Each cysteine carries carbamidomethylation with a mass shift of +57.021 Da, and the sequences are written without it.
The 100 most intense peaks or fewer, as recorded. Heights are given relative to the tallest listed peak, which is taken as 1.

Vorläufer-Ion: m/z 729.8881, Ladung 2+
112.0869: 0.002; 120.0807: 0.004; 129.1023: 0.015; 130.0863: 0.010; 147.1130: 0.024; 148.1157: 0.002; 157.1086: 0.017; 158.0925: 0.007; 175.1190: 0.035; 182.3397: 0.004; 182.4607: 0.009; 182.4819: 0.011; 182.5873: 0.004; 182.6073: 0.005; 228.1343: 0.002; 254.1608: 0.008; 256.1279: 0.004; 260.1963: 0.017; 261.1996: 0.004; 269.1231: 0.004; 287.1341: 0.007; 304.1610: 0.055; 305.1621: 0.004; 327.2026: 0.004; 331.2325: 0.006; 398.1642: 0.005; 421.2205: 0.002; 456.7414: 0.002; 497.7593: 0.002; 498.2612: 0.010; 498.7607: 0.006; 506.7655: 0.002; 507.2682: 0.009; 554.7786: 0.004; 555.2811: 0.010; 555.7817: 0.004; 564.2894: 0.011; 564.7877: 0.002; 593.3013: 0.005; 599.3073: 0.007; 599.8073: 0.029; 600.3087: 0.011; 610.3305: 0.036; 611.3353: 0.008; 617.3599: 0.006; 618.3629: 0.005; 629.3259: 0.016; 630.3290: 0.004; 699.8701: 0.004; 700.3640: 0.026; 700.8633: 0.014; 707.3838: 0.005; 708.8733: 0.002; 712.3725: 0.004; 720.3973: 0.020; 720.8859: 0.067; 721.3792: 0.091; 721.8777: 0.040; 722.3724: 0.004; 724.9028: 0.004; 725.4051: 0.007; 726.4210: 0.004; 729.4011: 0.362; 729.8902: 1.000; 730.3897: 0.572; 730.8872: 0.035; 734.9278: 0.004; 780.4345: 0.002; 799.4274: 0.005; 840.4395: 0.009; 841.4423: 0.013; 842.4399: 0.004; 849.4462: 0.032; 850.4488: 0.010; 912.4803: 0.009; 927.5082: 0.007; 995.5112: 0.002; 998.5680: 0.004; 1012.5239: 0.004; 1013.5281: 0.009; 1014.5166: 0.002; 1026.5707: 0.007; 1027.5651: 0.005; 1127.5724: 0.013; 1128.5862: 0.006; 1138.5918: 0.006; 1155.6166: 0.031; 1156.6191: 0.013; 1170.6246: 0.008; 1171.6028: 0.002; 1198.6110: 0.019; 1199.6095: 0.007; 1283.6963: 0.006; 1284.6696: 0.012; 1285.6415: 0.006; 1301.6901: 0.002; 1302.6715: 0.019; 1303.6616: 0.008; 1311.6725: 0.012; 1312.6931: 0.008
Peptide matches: {"RPLQDIGFVEER": 0.99}
Modifications: none; Calculated monoisotopic mass: 1457.7627 Da; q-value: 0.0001; Source protein: PDZ and LIM domain protein Zasp (PSYICH_LOCUS8488, A0A9P0CZ39); Residues: 1404-1415; Neutral mass: 1457.762 Da
Peak annotations: 175.1190 is y1 +R; 304.1610 is y2 +E; 849.4462 is y7; 1302.6715 is y11; 254.1608 is b2 +RP; 610.3305 is b5 +LQD; 780.4345 is b7 +IG; 927.5082 is b8 +F; 1026.5707 is b9 +V; 1155.6166 is b10 +E; 1284.6696 is b11 +E; 157.1086 is y1-H2O; 158.0925 is y1-NH3; 287.1341 is y2-NH3; 1285.6415 is y11-NH3; 593.3013 is b5-NH3; 1138.5918 is b10-NH3; 720.8859 is p-H2O^2+; 721.3792 is p-NH3^2+; 729.8902 is p^2+; 112.0869 is immonium R-NH3; 120.0807 is immonium F; 305.1621 is y2 M+1; 611.3353 is b5 M+1; 721.8777 is p-NH3^2+ M+1; 730.3897 is p^2+ M+1; 730.8872 is p^2+ M+2; 850.4488 is y7 M+1; 1027.5651 is b9 M+1; 1156.6191 is b10 M+1
Looks chimeric with: RPQMLVDATNALK, charge 2, m/z 728.90; its peaks: 147.1130 is y1; 260.1963 is y2; 331.2325 is y3; 617.3599 is y6; 840.4395 is b7; 1012.5239 is b9

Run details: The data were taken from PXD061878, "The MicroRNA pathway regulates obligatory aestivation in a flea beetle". This one is from Psylliodes chrysocephalus. Conditions of this sample: material: whole body, adult females (pool of 4). Proteins were subjected to digestion with trypsin. Tandem mass spectra were obtained on Q Exactive by means of HCD fragmentation.